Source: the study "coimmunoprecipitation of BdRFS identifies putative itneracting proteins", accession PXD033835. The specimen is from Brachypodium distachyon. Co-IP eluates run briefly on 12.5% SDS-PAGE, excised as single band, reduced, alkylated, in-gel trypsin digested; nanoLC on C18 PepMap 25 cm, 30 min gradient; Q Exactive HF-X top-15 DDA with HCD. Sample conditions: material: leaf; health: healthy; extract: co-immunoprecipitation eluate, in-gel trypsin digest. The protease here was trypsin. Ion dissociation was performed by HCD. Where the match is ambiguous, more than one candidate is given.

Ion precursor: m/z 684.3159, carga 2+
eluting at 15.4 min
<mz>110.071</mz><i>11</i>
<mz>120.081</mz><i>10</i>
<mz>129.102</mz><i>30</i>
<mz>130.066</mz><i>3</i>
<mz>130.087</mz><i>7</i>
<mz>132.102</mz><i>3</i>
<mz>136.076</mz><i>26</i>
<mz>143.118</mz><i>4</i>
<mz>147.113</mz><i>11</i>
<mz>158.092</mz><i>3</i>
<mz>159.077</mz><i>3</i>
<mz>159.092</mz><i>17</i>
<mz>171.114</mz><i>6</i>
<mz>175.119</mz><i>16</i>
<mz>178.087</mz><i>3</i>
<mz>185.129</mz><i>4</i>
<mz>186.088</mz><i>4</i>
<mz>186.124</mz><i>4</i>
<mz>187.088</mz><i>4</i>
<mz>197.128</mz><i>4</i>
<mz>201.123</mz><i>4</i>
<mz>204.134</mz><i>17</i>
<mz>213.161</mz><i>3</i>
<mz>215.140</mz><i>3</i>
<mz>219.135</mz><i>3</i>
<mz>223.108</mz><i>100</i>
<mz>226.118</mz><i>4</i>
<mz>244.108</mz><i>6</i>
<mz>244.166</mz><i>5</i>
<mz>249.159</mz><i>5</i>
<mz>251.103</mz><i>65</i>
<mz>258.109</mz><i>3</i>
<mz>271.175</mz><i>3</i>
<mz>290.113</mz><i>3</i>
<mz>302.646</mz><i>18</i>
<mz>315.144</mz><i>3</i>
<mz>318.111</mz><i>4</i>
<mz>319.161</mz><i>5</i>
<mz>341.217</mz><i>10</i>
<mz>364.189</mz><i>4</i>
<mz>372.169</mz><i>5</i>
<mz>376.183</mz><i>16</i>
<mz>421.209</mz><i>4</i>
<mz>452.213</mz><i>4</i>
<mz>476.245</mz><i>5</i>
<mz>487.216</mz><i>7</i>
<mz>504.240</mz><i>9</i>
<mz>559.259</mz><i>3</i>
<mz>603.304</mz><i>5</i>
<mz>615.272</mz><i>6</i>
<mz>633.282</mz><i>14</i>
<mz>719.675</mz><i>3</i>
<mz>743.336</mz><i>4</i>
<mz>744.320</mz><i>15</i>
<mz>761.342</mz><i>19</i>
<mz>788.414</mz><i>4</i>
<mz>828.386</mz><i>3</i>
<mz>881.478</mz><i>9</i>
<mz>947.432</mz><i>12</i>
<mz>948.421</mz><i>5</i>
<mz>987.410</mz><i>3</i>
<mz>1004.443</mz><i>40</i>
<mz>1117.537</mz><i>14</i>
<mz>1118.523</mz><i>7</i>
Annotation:
- 129.102: y1-18
- 130.087: y1-17
- 136.076: immonium Y
- 143.118: LG-28 internal
- 147.113: y1
- 158.092: QG-28 internal
- 159.092: immonium W
- 171.114: LG internal
- 186.088: QG internal
- 186.124: y2-18
- 204.134: y2
- 223.108: a2
- 244.108: GW internal
- 251.103: b2
- 258.109: QE internal
- 315.144: WQ internal
- 319.161: y3
- 364.189: b3
- 372.169: y7-18^2
- 376.183: y4
- 421.209: b4
- 487.216: y5-17
- 504.240: y5
- 615.272: y6-18
- 633.282: y6
- 743.336: y7-18
- 744.320: y7-17
- 761.342: y7
- 947.432: y8
- 987.410: y9-17
- 1004.443: y9
- 1117.537: y10
Proposed sequence: SYLGWQEQGDGK
Match confidence: 99%
Other candidates: none found
PTMs: none | Elemental formula: C60H86N16O21 | Error: +1.4 ppm | Explained intensity: 73% | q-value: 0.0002 | Source protein: assimilatory sulfite reductase (ferredoxin) (LOC100821707, A0A2K2D9J6) | Taxon: Brachypodium distachyon | Neutral mass: 1366.617 Da